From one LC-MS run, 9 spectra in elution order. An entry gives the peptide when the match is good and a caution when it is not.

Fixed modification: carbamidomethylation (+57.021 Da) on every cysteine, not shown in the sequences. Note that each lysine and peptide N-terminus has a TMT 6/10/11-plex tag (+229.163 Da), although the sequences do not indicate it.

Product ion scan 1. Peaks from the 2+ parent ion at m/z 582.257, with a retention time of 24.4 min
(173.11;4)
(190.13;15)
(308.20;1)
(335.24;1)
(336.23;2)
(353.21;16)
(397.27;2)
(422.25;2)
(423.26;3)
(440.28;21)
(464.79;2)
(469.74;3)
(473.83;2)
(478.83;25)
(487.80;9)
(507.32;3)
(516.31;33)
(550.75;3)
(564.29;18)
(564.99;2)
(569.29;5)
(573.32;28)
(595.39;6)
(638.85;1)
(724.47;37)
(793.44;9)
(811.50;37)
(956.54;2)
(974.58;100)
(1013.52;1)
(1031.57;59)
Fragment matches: 190.13 = y2 | 353.21 = y3 | 440.28 = y4 | 569.29 = y5 | 595.39 = b3 | 724.47 = b4 | 811.50 = b5 | 974.58 = b6 | 1031.57 = b7 | 173.11 = y2-NH3 | 335.24 = y3-H2O | 336.23 = y3-NH3 | 422.25 = y4-H2O | 423.26 = y4-NH3 | 793.44 = b5-H2O | 956.54 = b6-H2O | 1013.52 = b7-H2O | 573.32 = parent-H2O++
Top hit: DSYESYGN
Reliability: 0.99

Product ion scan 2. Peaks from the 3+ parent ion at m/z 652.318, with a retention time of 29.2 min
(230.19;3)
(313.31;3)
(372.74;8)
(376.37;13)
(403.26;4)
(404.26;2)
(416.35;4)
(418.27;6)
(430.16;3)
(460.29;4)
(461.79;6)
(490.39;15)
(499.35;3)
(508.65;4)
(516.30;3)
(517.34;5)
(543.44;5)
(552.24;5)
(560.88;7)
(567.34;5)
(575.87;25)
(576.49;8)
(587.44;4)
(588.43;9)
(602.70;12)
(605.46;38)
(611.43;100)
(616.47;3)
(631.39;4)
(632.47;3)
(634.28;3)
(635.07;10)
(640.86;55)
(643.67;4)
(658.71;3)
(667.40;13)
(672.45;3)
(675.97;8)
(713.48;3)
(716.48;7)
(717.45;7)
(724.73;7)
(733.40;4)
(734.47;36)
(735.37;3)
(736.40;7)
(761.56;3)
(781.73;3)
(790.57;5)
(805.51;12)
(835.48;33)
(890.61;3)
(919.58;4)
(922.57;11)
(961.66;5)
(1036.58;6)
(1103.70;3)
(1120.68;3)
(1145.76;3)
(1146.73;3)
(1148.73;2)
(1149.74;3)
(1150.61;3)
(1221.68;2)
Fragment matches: 376.37 = y1 | 490.39 = y2 | 605.46 = y3 | 734.47 = y4 | 805.51 = y5 | 403.26 = y5++ | 919.58 = y6 | 460.29 = y6++ | 517.34 = y7++ | 1120.68 = y8 | 560.88 = y8++ | 416.35 = b2 | 736.40 = b4 | 835.48 = b5 | 922.57 = b6 | 461.79 = b6++ | 1036.58 = b7 | 1150.61 = b8 | 575.87 = b8++ | 1221.68 = b9 | 611.43 = b9++ | 675.97 = b10++ | 733.40 = b11++ | 790.57 = b12++ | 587.44 = y3-H2O | 588.43 = y3-NH3 | 716.48 = y4-H2O | 735.37 = y4 isotope
Top hit: SVCCVSNNAEDNK
Reliability: 0.99

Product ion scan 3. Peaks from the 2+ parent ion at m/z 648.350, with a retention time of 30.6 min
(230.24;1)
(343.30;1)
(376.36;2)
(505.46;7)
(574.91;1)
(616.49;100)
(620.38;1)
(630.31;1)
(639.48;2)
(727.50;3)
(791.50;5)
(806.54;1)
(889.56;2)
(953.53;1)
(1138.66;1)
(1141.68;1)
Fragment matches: 376.36 = y1 | 505.46 = y2 | 620.38 = y3 | 343.30 = b1 | 791.50 = b5 | 639.48 = parent-H2O++
Top hit: LM(ox)GEDEK
Reliability: 0.90

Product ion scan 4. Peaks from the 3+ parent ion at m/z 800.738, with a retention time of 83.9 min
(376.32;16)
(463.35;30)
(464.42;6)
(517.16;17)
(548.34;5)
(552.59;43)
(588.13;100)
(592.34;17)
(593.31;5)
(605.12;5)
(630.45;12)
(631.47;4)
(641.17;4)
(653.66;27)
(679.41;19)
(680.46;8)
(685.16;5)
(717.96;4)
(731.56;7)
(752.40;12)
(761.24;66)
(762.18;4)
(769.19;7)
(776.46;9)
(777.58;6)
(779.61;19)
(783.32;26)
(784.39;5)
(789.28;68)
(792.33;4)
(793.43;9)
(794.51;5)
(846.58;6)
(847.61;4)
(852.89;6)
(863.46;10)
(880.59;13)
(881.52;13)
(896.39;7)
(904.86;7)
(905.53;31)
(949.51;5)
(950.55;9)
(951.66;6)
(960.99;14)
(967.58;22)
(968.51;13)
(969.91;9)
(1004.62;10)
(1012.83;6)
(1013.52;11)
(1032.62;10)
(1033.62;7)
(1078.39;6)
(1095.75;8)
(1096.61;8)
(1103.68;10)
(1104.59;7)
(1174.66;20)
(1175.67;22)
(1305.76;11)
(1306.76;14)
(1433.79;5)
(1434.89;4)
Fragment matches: 376.32 = y1 | 463.35 = y2 | 592.34 = y3 | 679.41 = y4 | 793.43 = y5 | 880.59 = y6 | 967.58 = y7 | 1095.75 = y8 | 548.34 = y8++ | 685.16 = y11++ | 630.45 = b4 | 731.56 = b5 | 846.58 = b6 | 1032.62 = b8 | 1103.68 = b9 | 552.59 = b9++ | 1174.66 = b10 | 588.13 = b10++ | 1305.76 = b11 | 653.66 = b11++ | 1433.79 = b12 | 761.24 = b13++ | 969.91 = b17++ | 776.46 = y5-NH3 | 863.46 = y6-NH3 | 949.51 = y7-H2O | 950.55 = y7-NH3 | 464.42 = y2 isotope | 593.31 = y3 isotope | 631.47 = b4 isotope | 680.46 = y4 isotope | 777.58 = y5-NH3 isotope | 794.51 = y5 isotope | 847.61 = b6 isotope | 951.66 = y7-NH3 isotope | 968.51 = y7 isotope | 1104.59 = b9 isotope | 1434.89 = b12 isotope
Top hit: STVLTN(deam)GEAAMQSSNSESK
Reliability: 0.98

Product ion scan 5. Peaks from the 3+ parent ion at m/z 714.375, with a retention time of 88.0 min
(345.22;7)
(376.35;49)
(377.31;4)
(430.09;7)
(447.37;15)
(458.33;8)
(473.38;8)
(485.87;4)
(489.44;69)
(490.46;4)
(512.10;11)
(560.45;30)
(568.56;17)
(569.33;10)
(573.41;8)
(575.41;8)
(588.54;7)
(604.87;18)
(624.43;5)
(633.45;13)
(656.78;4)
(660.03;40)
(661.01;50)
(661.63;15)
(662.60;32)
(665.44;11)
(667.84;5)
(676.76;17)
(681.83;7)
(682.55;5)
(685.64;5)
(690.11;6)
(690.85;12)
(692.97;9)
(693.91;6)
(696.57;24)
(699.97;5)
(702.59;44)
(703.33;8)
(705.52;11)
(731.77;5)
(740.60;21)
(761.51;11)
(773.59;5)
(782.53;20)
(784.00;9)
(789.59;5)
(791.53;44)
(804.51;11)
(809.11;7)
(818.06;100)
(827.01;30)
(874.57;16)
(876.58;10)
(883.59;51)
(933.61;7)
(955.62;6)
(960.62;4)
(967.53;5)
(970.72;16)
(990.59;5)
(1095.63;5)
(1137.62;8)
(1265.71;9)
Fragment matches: 376.35 = y1 | 489.44 = y2 | 560.45 = y3 | 661.63 = y4 | 789.59 = y5 | 604.87 = y9++ | 690.85 = y11++ | 345.22 = b1 | 573.41 = b3 | 761.51 = b5 | 933.61 = b7 | 990.59 = b8 | 1137.62 = b9 | 676.76 = b11++ | 791.53 = b13++ | 827.01 = b14++ | 883.59 = b15++ | 667.84 = b11-H2O++ | 782.53 = b13-H2O++ | 818.06 = b14-H2O++ | 874.57 = b15-H2O++ | 633.45 = y10++ or b10++ | 876.58 = y6 or b6 | 1265.71 = y10 or b10 | 377.31 = y1 isotope | 490.46 = y2 isotope
Top hit: DDLSTN(deam)GGFQSQTAIK
Reliability: 0.95

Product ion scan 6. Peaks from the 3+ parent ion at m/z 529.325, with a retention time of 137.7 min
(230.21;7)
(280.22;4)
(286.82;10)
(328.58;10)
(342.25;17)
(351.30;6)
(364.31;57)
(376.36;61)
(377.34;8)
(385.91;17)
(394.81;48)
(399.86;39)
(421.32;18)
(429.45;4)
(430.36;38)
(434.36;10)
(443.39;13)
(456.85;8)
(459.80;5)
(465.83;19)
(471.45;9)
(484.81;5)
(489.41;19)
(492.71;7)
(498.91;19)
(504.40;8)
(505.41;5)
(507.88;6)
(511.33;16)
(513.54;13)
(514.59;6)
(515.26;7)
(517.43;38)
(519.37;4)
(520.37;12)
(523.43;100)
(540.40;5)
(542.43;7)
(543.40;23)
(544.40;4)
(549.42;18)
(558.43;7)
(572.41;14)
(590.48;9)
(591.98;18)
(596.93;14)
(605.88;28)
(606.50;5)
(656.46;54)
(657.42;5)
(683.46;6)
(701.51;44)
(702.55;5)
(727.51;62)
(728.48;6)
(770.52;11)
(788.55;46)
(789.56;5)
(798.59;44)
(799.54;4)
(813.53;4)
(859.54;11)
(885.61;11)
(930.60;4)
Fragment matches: 376.36 = y1 | 489.41 = y2 | 572.41 = y3 | 286.82 = y3++ | 701.51 = y4 | 351.30 = y4++ | 788.55 = y5 | 394.81 = y5++ | 859.54 = y6 | 930.60 = y7 | 465.83 = y7++ | 543.40 = b3 | 656.46 = b4 | 727.51 = b5 | 364.31 = b5++ | 798.59 = b6 | 399.86 = b6++ | 885.61 = b7 | 443.39 = b7++ | 507.88 = b8++ | 549.42 = b9++ | 471.45 = y2-H2O | 683.46 = y4-H2O | 385.91 = y5-H2O++ | 421.32 = y6-H2O++ | 456.85 = y7-H2O++ | 513.54 = y8-H2O++ | 434.36 = b7-H2O++ | 498.91 = b8-H2O++ | 540.40 = b9-H2O++ | 596.93 = b10-H2O++ | 430.36 = y6++ or b2 | 770.52 = y5-H2O or a6 | 523.43 = parent-H2O+++ | 377.34 = y1 isotope | 544.40 = b3 isotope | 657.42 = b4 isotope | 702.55 = y4 isotope | 728.48 = b5 isotope | 789.56 = y5 isotope | 799.54 = b6 isotope
Top hit: EALIAASET(-h2o)LK
Reliability: 0.70
Runners-up: EALIAASE(-h2o)TLK - 0.20

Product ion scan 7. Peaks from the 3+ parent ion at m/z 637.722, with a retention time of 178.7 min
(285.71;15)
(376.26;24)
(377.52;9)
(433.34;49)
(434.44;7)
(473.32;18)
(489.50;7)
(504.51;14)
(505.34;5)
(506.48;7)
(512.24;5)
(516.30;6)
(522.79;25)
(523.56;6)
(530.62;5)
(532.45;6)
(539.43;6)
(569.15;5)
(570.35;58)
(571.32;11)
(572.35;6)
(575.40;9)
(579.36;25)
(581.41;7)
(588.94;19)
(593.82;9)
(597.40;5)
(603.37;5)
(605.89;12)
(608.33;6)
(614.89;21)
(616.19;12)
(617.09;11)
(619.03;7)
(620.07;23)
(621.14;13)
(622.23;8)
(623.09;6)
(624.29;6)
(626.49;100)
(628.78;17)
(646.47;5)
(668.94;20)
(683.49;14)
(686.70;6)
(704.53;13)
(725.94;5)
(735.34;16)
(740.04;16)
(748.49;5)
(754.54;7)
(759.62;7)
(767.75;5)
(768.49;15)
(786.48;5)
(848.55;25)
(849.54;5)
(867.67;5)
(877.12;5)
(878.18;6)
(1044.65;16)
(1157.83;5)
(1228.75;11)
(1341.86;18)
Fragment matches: 376.26 = y1 | 433.34 = y2 | 570.35 = y3 | 285.71 = y3++ | 683.49 = y4 | 754.54 = y5 | 867.67 = y6 | 532.45 = y8++ | 588.94 = y9++ | 646.47 = y10++ | 735.34 = b4 | 848.55 = b5 | 473.32 = b6++ | 1044.65 = b7 | 522.79 = b7++ | 1157.83 = b8 | 579.36 = b8++ | 1228.75 = b9 | 614.89 = b9++ | 1341.86 = b10 | 740.04 = b11++ | 768.49 = b12++ | 603.37 = b3-NH3 | 605.89 = b9-H2O++ | 759.62 = b12-H2O++ | 571.32 = y3 isotope | 849.54 = b5 isotope
Top hit: NYIDLPVLAIHGK
Reliability: 0.99

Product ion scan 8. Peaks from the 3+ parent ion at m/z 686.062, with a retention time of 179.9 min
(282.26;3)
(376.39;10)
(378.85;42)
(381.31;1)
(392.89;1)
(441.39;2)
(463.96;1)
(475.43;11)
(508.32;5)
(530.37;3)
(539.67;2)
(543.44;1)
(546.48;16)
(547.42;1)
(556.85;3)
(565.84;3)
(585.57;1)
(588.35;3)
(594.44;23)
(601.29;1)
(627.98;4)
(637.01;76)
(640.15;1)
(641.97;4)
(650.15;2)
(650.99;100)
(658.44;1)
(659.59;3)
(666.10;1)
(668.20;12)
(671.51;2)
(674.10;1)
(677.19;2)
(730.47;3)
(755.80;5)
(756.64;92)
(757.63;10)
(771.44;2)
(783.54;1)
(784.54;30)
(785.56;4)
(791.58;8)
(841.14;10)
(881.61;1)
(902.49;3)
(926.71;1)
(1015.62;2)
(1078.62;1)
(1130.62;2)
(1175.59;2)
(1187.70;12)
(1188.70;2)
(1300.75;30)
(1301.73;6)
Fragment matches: 376.39 = y1 | 475.43 = y2 | 546.48 = y3 | 659.59 = y4 | 756.64 = y5 | 378.85 = y5++ | 530.37 = b3 | 730.47 = b5 | 902.49 = b7 | 1015.62 = b8 | 508.32 = b8++ | 1130.62 = b9 | 565.84 = b9++ | 1187.70 = b10 | 594.44 = b10++ | 1300.75 = b11 | 650.99 = b11++ | 791.58 = b14++ | 841.14 = b15++ | 556.85 = b9-H2O++ | 641.97 = b11-H2O++ | 547.42 = y3 isotope | 757.63 = y5 isotope | 1188.70 = b10 isotope | 1301.73 = b11 isotope
Top hit: N(deam)GQSLGDLDGIPIAVK
Reliability: 0.90
Runners-up: NGQ(deam)SLGDLDGIPIAVK - 0.05

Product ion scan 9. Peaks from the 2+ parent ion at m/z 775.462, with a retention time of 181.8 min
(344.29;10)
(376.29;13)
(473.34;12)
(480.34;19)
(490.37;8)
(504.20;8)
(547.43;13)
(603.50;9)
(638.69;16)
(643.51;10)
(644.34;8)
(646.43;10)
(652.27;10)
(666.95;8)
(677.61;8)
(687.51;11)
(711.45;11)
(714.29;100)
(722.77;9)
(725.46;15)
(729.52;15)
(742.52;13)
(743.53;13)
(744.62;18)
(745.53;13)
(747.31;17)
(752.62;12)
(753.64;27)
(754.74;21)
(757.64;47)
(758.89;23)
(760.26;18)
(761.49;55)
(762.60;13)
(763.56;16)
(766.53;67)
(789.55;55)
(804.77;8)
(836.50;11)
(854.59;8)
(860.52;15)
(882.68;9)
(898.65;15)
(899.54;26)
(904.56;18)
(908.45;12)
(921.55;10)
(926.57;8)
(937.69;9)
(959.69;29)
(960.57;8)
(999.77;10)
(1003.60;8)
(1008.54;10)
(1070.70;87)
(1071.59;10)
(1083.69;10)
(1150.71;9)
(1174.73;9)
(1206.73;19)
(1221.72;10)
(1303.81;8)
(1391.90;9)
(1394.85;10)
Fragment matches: 376.29 = y1 | 490.37 = y2 | 603.50 = y3 | 789.55 = y4 | 904.56 = y5 | 1003.60 = y6 | 1150.71 = y7 | 1221.72 = y8 | 547.43 = b3 | 646.43 = b4 | 761.49 = b5 | 1174.73 = b8 | 473.34 = y2-NH3 | 766.53 = parent-H2O++ | 762.60 = b5 isotope
Top hit: VAFVN(deam)WINK
Reliability: 0.99

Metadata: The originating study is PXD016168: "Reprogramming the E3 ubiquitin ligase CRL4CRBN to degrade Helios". Biological source: Homo sapiens. Sample conditions: run type: fraction series; strain: Jurkat; material: cells; health: T-cell acute lymphoblastic leukemia cell line; time: 4 hours; tmt channels: vehicle (DMSO) x3, ALV1 1 µM, ALV2 1 µM; fraction: 13. Cleaved with trypsin. Fragment spectra were generated by CID and measured on Orbitrap Fusion Lumos. The fragment scans are low resolution (about ±0.5 m/z).